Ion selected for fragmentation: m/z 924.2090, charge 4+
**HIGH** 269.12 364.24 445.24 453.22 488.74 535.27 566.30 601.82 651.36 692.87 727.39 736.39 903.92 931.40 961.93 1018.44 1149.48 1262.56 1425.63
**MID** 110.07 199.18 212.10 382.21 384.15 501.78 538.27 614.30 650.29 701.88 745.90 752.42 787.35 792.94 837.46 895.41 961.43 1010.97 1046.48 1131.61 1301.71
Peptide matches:
1. LIHSMVAHLEAVTSLAVDPNGLYLMSGSHDC[Carbamidomethyl]SIR, 0.99
PTMs: carbamidomethylation on C31
Molecular formula: C159H257N45O50S3
Precursor error: -1.2 ppm
Bonds covered: 20 of 33
From protein: Striatin (STRN, O43815)
Protein positions: 698-731
Precursor neutral mass: 3692.807 Da
Fragment assignments: 601.82 b11 2+; 903.92 y16 2+; 1018.44 y9; 566.30 b10 2+; 1149.48 y10; 1425.63 y12; 651.36 b12 2+; 961.93 y17 2+ isotope; 692.87 b13-H2O 2+; 364.24 b3; 1262.56 y11; 535.27 y4; 736.39 b14-H2O 2+; 931.40 y8; 269.12 internal-PNG; 445.24 b8 2+; 1046.48 y19 2+; 961.43 y17 2+; 382.21 internal-PNGL; 110.07 H immonium; 701.88 b13 2+; 501.78 b9 2+; 199.18 a2; 792.94 b15-H2O 2+; 1010.97 y18 2+; 212.10 internal-PN; 895.41 y16-NH3 2+; 384.15 internal-DPNG; 752.42 b7; 650.29 y5; 1131.61 b10; 787.35 y6; 837.46 b16 2+; 1301.71 b12

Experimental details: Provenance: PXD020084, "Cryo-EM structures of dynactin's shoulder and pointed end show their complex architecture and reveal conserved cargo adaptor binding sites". The sample originates from Homo sapiens. Recorded for this sample: run type: fraction series; material: purified dynactin complex from brain; treatment: BS3 crosslinking; dose: 1.5 mM BS3; time: 2 hours crosslinking at 4 °C; extract: strong cation exchange crosslink enrichment; fraction: SCX fractions 22-23. Proteolysis was carried out with trypsin. Acquired on Orbitrap Fusion Lumos.